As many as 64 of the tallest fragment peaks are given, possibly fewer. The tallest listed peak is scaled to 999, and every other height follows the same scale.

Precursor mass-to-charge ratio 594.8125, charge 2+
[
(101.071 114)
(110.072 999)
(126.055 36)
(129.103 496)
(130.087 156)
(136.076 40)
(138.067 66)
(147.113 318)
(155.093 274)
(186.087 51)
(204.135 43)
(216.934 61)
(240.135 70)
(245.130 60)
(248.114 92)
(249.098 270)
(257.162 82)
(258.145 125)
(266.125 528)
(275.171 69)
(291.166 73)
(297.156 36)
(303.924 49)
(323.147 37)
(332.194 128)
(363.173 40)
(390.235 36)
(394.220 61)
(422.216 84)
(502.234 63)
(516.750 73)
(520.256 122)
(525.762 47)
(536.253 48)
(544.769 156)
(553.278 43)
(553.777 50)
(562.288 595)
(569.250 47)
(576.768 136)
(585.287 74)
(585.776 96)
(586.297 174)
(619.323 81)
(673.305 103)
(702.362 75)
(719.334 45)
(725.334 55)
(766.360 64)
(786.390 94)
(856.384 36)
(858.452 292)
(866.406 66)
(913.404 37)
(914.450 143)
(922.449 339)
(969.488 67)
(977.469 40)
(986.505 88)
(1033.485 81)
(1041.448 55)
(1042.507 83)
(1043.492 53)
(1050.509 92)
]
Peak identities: 129.103 = y1-H2O; 147.113 = y1; 586.297 = precursor-NH3(2+); 130.087 = y1-NH3; 914.450 = b7; 258.145 = y2-NH3; 101.071 = Q immonium; 673.305 = b5; 786.390 = b6; 1042.507 = b8; 257.162 = y2-H2O; 275.171 = y2
Call: NC(cam)RLELQQK (firm)
PTMs: carbamidomethylation on C2
Calculated monoisotopic mass: 1187.6081 Da
Mass error: +2.0 ppm
Matched intensity: 24%
Backbone bonds with an ion: 4 of 8
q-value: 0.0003
From protein: Carbonyl reductase [NADPH] 1 (Cbr1, P48758)
Taxon: Mus musculus
Observed mass: 1187.610 Da
Residues whose order the peaks leave open: N1-E5

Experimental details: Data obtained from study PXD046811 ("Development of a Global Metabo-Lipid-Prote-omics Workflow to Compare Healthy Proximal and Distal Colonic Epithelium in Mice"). This one is from Mus musculus. Sample conditions: genotype: wild type; health: healthy. Protease: trypsin. The measurements used Q Exactive HF-X as the mass spectrometer and HCD for fragmentation.